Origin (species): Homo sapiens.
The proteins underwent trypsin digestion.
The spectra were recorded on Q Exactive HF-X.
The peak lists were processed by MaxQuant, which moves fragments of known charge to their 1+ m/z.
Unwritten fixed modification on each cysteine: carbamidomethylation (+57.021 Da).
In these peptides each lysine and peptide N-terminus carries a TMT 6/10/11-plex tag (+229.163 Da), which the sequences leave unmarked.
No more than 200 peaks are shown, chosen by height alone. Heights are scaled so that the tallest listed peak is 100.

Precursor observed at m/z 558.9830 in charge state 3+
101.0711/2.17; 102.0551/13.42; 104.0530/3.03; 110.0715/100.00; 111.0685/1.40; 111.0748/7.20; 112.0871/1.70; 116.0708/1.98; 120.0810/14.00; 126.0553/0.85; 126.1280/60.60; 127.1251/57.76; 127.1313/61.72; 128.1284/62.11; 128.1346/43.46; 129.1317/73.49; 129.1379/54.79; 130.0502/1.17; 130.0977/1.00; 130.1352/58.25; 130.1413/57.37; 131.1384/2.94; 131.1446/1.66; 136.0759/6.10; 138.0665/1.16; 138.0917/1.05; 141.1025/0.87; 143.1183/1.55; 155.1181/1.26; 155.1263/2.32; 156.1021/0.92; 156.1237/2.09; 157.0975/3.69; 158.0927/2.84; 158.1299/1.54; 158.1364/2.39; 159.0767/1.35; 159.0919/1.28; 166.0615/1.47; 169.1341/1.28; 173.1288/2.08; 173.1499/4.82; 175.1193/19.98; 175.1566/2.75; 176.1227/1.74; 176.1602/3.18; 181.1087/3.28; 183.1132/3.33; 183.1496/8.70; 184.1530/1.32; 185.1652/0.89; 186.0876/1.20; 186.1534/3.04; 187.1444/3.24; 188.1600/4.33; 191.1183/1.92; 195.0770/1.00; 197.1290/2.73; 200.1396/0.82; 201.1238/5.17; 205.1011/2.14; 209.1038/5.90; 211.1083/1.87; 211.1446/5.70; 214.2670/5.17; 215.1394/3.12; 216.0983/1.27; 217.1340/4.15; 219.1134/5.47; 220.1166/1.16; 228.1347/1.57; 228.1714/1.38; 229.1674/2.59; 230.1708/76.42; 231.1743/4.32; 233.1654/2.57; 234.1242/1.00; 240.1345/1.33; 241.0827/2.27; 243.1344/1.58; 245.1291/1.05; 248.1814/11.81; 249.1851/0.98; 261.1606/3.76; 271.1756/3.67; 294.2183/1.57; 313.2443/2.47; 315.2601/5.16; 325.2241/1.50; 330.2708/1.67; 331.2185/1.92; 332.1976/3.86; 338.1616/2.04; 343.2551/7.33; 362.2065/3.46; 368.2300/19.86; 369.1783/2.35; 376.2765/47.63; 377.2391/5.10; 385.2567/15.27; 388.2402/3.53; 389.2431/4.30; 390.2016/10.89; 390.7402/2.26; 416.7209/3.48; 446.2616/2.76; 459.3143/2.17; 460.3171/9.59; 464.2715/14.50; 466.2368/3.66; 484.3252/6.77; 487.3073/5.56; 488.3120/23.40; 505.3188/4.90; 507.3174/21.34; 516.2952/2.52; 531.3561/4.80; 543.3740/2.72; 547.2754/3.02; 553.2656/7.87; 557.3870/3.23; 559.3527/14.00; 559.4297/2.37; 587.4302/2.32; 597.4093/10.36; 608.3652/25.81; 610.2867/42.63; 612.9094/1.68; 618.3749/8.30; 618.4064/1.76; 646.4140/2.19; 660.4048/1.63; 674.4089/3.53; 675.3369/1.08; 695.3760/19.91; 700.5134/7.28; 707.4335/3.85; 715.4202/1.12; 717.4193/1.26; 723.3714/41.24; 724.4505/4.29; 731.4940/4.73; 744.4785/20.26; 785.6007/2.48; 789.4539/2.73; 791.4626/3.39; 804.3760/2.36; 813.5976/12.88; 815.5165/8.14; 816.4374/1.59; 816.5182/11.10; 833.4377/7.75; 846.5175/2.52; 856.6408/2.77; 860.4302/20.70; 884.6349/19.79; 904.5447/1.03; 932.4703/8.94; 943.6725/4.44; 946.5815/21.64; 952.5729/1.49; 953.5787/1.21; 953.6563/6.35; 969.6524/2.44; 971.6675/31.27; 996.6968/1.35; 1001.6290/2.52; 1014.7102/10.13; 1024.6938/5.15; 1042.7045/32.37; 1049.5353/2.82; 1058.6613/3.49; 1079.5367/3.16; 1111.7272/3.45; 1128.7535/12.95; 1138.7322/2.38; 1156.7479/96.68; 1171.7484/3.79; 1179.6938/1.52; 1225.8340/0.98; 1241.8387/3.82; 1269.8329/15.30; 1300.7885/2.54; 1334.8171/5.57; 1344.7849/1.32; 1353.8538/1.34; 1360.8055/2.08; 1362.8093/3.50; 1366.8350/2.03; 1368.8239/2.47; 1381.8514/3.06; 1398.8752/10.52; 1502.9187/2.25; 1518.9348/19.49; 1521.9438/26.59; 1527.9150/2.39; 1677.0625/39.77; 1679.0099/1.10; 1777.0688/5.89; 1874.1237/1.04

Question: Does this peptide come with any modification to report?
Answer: No modification to report.

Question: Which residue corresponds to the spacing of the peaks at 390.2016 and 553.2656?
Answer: Gap: 163.0640 | Match: tyrosine (Y) | Residue mass: 163.0633

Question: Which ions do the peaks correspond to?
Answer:
y1 +R 175.1193
y3 +PI 385.2567
y4 +V 484.3252
y5 +I 597.4093
y6 +F 744.4785
y7 +A 815.5165
y8 +H 952.5729
b1 +C 390.2016
b2 +Y 553.2656
b3 +G 610.2867
b4 +L 723.3714
b5 +H 860.4302
b6^2 +A 466.2368
y1-17 158.0927
y2-17 271.1756
y3-17 368.2300
a1 362.2065
a4 695.3760
internal AFI 332.1976
Imm-H 110.0715
Imm-R-17 112.0871
Imm-F 120.0810
Imm-Y 136.0759
intact tag 230.1708
reporter ion 126.1280
reporter ion 127.1251
reporter ion 127.1313
reporter ion 128.1284
reporter ion 128.1346
reporter ion 129.1317
reporter ion 129.1379
reporter ion 130.1352
reporter ion 130.1413
reporter ion 131.1384
reporter ion 131.1446
Imm-H M+1 111.0748
y1 M+1 176.1227
intact tag M+1 231.1743
y8 M+1 953.5787

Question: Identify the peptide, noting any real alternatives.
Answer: CYGLHAFIVPIR 99%

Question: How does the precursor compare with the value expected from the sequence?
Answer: The calculated m/z is 558.9832, so the error is -0.4 ppm.

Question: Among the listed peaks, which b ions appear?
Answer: b1, b2, b3, b4, b5 and b6.